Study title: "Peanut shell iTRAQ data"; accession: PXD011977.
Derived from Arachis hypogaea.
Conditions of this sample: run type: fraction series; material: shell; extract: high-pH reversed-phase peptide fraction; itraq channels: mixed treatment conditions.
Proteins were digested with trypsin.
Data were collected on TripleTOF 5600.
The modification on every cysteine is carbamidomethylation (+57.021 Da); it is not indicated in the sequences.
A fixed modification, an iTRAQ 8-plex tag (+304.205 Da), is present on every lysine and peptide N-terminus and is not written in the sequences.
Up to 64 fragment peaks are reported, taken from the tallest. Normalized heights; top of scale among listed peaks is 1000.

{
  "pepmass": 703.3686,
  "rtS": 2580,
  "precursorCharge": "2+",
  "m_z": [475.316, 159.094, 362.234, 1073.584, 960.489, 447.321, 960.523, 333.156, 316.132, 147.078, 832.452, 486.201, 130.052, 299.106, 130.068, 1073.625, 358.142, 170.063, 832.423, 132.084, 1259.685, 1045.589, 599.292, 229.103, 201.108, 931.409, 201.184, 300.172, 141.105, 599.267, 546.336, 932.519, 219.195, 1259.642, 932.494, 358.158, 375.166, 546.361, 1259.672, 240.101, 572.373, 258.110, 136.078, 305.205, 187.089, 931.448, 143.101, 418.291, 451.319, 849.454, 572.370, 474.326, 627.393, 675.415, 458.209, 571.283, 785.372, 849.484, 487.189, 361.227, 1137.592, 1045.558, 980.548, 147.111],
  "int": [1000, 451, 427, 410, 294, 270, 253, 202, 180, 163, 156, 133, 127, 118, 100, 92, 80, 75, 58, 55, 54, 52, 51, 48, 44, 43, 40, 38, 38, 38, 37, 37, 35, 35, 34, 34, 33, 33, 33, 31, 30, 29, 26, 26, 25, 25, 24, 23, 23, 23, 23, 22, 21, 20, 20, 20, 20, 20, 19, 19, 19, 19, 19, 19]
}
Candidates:
- GIPMEQLWQ - 0.99
Calculated monoisotopic mass: 1404.7378 Da
Explained intensity: 68%
Bonds covered: 7 of 8
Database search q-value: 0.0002
Order not fixed by the main ion series: M4-E5
Explained peaks:
- y(1)-NH3, 130.052
- y(1), 147.078
- W immonium, 159.094
- internal EQ, 258.110
- internal LW, 300.172
- y(2)-NH3, 316.132
- y(2), 333.156
- internal PME, 358.142
- b(1), 362.234
- a(2), 447.321
- b(2), 475.316
- internal PMEQ, 486.201
- b(3), 572.370
- b(5), 832.452
- y(7), 931.448
- a(6), 932.519
- b(6), 960.523
- b(7), 1073.584
- b(8), 1259.672